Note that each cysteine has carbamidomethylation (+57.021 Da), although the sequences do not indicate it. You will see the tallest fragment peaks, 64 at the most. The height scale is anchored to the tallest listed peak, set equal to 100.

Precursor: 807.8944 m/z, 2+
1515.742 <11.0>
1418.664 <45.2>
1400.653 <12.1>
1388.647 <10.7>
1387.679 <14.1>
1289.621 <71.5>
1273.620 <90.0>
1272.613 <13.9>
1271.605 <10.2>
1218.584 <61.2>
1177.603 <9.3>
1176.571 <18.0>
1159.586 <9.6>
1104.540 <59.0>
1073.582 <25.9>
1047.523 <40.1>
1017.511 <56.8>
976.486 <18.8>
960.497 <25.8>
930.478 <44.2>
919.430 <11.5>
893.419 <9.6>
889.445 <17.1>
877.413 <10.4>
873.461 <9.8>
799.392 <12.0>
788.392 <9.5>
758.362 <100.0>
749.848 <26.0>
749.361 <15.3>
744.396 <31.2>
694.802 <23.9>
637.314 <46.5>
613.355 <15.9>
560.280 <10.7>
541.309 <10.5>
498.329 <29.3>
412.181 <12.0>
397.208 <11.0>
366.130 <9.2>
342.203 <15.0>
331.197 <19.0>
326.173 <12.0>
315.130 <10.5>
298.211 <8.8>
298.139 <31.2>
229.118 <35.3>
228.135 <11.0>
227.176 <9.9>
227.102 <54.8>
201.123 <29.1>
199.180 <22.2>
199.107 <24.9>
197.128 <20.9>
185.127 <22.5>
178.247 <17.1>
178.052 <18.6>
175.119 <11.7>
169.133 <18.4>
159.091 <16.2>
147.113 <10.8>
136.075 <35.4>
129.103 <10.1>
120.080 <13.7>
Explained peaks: 185.127 y1 +R(+10), 298.211 y2 +I, 498.329 y4 +TV, 613.355 y5 +D, 744.396 y6 +M, 930.478 y7 +W, 1017.511 y8 +S, 1104.540 y9 +S, 1218.584 y10 +N, 1289.621 y11 +A, 1418.664 y12 +E, 758.362 y13++ +P, 197.128 b2 +VP, 326.173 b3 +E, 397.208 b4 +A, 1271.605 y11-H2O, 1400.653 y12-H2O, 749.361 y13-H2O++, 749.848 y13-NH3++, 169.133 a2, 199.107 int(PE-CO), 201.123 int(TV), 227.102 int(PE), 298.139 int(PEA), 315.130 int(EAN), 412.181 int(PEAN), 159.091 imm. W, 1272.613 y11-H2O 13C
Likeliest peptide: VPEANSSWMDTVIR(+10) [very strong, 99%]
PTMs: a heavy SILAC label on R14 | Theoretical neutral mass: 1613.7747 Da | Precursor mass error: -0.3 ppm | Backbone bonds with an ion: 12 of 13 | Species: Homo sapiens | Precursor neutral mass: 1613.774 Da | Stretches of unproven order: T11-V12

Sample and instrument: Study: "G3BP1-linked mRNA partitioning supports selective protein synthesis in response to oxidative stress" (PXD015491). This one is from Homo sapiens. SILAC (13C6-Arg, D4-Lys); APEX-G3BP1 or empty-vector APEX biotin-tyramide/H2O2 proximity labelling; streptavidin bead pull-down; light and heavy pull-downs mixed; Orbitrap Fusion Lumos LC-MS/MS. Conditions of this sample: strain: PC-3; material: cells; extract: streptavidin pull-down of APEX-biotinylated proteins; silac mix: light empty-vector APEX control and heavy APEX-G3BP1. Digest: trypsin. Spectra from Orbitrap Fusion Lumos, fragmentation method HCD.